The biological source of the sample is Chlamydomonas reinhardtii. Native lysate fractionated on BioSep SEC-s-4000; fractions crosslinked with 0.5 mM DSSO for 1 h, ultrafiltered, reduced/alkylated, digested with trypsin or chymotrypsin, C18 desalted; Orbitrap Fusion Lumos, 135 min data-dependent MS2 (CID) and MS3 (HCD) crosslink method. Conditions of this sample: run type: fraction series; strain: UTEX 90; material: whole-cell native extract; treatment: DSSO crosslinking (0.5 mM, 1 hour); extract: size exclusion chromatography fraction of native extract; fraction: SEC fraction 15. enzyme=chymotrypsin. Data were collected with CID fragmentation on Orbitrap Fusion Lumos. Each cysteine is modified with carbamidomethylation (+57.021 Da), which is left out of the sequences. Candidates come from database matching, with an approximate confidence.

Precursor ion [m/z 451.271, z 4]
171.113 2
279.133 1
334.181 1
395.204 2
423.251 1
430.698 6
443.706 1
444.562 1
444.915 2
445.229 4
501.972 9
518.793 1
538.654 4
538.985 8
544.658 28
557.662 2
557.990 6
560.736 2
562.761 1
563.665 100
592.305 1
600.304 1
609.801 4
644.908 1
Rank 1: IGQSQPKYKGKISRVL
Confidence: 90%
PTMs: none; Monoisotopic mass: 1801.0574 Da; Intensity explained: 74%; Organism: Chlamydomonas reinhardtii; Observed mass: 1801.055 Da
Peak annotations: b2 at 171.113; y13+++ at 501.972; y14+++ at 544.658; b15+++ at 557.662; y15+++ at 563.665; y11++ at 644.908